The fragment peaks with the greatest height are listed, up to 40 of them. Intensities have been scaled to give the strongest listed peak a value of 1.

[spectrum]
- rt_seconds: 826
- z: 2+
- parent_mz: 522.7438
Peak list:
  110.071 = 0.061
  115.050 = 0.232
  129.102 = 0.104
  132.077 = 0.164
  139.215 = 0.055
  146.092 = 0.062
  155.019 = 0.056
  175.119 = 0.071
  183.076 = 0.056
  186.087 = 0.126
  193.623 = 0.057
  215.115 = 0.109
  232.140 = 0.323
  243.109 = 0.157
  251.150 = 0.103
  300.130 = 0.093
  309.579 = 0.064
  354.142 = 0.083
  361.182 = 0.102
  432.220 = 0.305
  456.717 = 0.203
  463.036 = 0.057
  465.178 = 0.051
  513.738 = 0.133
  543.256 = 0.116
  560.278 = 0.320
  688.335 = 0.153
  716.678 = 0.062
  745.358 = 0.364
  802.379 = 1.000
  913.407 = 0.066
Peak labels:
y1 +R: 175.119
y2 +G: 232.140
y3 +E: 361.182
y4 +A: 432.220
y5 +Q: 560.278
y6 +Q: 688.335
y7 +G: 745.358
y8 +G: 802.379
b2 +GG: 115.050
b3 +Q: 243.109
b4 +G: 300.130
y5-NH3: 543.256
y9-NH3: 913.407
y9-H2O^2: 456.717
a3: 215.115
precursor-H2O^2: 513.738
internal GQ: 186.087
Best candidate: GGQGGQQAEGR
Confidence in the match: high, 99%
PTMs: none; Formula: C39H65N17O17; Calculated monoisotopic mass: 1043.4744 Da; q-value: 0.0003; Observed mass: 1043.473 Da

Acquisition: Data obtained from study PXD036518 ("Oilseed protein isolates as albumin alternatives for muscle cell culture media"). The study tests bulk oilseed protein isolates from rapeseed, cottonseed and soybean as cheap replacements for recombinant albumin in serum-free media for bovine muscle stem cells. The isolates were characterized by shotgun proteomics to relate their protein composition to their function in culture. Experimental condition: organism: Brassica napus; material: rapeseed protein isolate; extract: alkaline extraction, acid precipitation, soluble at pH 7.2, ultrafiltration 3 kDa. Protein digestion was performed with trypsin. Instrument = Orbitrap Exploris 480; fragmentation = HCD.